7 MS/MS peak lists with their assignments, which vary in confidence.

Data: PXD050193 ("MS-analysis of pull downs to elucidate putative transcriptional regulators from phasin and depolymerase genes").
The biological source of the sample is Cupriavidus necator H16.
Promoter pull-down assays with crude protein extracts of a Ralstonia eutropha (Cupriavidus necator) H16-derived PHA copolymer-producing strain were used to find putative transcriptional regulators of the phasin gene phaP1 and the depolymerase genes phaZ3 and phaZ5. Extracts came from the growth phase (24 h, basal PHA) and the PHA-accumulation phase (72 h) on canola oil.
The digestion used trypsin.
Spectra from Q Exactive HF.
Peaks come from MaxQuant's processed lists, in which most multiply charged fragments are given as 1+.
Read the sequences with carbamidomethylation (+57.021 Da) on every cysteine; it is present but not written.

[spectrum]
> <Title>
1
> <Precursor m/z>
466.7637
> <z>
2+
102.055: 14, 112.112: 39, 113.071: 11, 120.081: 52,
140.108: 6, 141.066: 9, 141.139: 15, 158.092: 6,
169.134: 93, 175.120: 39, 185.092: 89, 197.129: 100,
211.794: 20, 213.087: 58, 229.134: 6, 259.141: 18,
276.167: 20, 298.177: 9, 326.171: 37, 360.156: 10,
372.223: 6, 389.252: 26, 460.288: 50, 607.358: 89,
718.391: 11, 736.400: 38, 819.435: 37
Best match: [Delta:H(2)C(2)]-LGEFAITR - likely
Ion assignments:
175.120,y1
276.167,y2
389.252,y3
460.288,y4
607.358,y5
736.400,y6
140.108,b1
197.129,b2
326.171,b3
158.092,y1-NH3
259.141,y2-NH3
372.223,y3-NH3
718.391,y6-H2O
112.112,a1
169.134,a2
298.177,a3
102.055,imm(E)
120.081,imm(F)

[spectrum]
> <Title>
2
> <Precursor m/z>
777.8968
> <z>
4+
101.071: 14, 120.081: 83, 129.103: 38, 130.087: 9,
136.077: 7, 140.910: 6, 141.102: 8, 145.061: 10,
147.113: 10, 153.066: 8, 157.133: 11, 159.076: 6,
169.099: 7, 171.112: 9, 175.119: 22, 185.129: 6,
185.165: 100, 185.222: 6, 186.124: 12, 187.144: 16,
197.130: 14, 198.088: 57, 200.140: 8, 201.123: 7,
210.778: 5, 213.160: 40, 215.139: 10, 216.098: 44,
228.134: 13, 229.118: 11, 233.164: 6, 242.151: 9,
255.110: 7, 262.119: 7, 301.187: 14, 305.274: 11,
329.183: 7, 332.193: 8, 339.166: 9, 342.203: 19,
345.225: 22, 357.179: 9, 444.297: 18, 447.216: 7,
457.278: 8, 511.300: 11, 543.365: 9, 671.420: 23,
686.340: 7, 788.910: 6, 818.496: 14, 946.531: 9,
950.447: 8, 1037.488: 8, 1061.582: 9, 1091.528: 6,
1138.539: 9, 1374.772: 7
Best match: GSALGVN[Deamidated]GFNTATTTNVQANKDQFGAVVGLR - toss-up or GSALGVNGFN[Deamidated]TATTTNVQANKDQFGAVVGLR - long shot or GSALGVNGFNTATTTN[Deamidated]VQANKDQFGAVVGLR - long shot or GSALGVNGFNTATTTNVQAN[Deamidated]KDQFGAVVGLR - long shot
Ion assignments for the first candidate:
175.119,y1
345.225,y3
444.297,y4
543.365,y5
671.420,y7
818.496,y8
946.531,y9
1061.582,y10
1374.772,y13
145.061,b2
216.098,b3
329.183,b4
198.088,b3-H2O
301.187,a4
228.134,internal GAV
242.151,internal ALG
101.071,imm(Q)
120.081,imm(F)

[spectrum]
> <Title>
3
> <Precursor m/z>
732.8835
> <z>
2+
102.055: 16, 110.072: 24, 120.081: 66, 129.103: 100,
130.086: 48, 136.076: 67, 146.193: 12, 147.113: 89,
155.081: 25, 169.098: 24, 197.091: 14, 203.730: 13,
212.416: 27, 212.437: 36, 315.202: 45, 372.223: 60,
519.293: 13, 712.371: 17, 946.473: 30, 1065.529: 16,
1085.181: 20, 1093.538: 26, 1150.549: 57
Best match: not identified

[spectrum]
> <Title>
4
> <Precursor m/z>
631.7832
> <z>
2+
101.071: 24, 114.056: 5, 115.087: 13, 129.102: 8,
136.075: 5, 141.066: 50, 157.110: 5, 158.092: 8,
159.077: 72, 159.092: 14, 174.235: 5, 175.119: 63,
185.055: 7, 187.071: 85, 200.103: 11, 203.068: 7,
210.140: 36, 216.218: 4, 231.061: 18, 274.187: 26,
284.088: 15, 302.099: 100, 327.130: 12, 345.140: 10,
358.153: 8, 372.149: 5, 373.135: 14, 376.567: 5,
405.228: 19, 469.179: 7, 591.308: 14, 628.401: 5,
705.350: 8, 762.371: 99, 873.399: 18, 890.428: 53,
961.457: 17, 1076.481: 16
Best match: ADDAQGNWMVR - near certain
PTMs: none
Precursor error: +0.7 ppm
Order not shown by the fragments: A1-D2
Ion assignments:
175.119,y1
274.187,y2
405.228,y3
591.308,y4
705.350,y5
762.371,y6
890.428,y7
961.457,y8
187.071,b2
302.099,b3
373.135,b4
157.110,y1-H2O
158.092,y1-NH3
873.399,y7-NH3
284.088,b3-H2O
159.077,a2
345.140,a4
200.103,internal AQ
203.068,internal DD-CO
231.061,internal DD
358.153,internal GNW
372.149,internal DAQG
101.071,imm(Q)
159.092,imm(W)

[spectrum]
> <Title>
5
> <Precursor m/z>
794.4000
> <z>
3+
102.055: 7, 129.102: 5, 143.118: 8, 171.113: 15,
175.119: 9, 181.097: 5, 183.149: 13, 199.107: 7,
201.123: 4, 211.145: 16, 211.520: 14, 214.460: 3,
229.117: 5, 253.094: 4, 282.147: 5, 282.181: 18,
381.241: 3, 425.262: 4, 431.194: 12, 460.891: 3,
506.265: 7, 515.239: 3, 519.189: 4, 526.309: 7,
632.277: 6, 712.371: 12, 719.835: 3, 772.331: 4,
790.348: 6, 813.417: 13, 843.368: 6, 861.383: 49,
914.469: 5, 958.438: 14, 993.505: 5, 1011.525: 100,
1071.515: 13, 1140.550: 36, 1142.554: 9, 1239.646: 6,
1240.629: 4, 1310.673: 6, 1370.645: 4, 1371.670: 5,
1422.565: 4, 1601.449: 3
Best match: [Acetyl]-SHDHLSAAPLAVEPTTGETHLR - very likely
PTMs: acetylation on the N-terminus
Precursor error: +0.4 ppm
Order not shown by the fragments: S1-H4, S6-A7, G17-E18, H20-L21
Ion assignments:
175.119,y1
425.262,y3
526.309,y4
712.371,y6
813.417,y7
914.469,y8
1011.525,y9
506.265,y9 2+
1140.550,y10
1239.646,y11
1310.673,y12
519.189,b4
632.277,b5
790.348,b7
861.383,b8
431.194,b8 2+
958.438,b9
1071.515,b10
1142.554,b11
1370.645,b13
993.505,y9-H2O
772.331,b7-H2O
843.368,b8-H2O
102.055,a1
143.118,internal AV-CO
171.113,internal AV
181.097,internal PT-H2O
183.149,internal PL-CO
199.107,internal PT
201.123,internal LS
211.145,internal PL
229.117,internal VE
253.094,internal HD
282.181,internal APL

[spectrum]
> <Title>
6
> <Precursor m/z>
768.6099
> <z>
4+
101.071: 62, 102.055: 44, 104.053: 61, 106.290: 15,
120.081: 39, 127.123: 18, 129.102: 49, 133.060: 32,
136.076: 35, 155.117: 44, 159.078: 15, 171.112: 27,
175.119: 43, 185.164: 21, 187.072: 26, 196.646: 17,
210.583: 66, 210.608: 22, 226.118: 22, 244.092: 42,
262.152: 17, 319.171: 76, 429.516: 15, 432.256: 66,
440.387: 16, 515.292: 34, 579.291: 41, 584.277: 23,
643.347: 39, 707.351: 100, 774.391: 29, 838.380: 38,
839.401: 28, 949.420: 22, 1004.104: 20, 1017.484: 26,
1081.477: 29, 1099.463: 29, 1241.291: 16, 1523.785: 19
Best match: [Delta:H(2)C(2)]-KWQDQSGQDKYSTEIVADQMQM[Oxidation]LGSR - toss-up
Ion assignments:
175.119,y1
262.152,y2
319.171,y3
432.256,y4
579.291,y5
707.351,y6
838.380,y7
1081.477,y9
155.117,b1
584.277,b4
1099.463,b9
515.292,y5-CH4SO
643.347,y6-CH4SO
774.391,y7-CH4SO
949.420,y8-NH3
127.123,a1
159.078,internal AD-CO
171.112,internal VA
187.072,internal AD
244.092,internal QD
101.071,imm(Q)
102.055,imm(E)
104.053,imm(M)
136.076,imm(Y)

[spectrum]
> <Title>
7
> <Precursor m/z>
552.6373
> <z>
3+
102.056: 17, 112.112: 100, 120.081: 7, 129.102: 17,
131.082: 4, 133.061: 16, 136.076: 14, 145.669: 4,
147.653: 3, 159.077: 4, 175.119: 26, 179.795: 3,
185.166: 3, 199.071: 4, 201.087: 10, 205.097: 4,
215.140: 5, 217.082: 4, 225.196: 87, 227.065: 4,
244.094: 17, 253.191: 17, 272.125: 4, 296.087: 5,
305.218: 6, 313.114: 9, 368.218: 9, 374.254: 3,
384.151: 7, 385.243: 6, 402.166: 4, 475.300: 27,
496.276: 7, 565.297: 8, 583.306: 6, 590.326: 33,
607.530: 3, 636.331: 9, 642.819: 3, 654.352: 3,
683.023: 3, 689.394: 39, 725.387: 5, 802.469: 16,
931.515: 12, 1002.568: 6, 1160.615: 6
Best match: [Delta:H(2)C(2)]-LIDQSAAEIVDTAKR - very likely
PTMs: an acetaldehyde adduct on the N-terminus
Precursor error: +0.6 ppm
Order not shown by the fragments: L1-I2, A13-K14
Ion assignments:
175.119,y1
374.254,y3
475.300,y4
590.326,y5
689.394,y6
802.469,y7
931.515,y8
1002.568,y9
1160.615,y11
253.191,b2
368.218,b3
496.276,b4
583.306,b5
654.352,b6
725.387,b7
565.297,b5-H2O
636.331,b6-H2O
112.112,a1
225.196,a2
131.082,internal SA-CO
159.077,internal SA
199.071,internal DT-H2O
201.087,internal AE
217.082,internal DT
244.094,internal DQ
272.125,internal AAE
102.056,imm(E)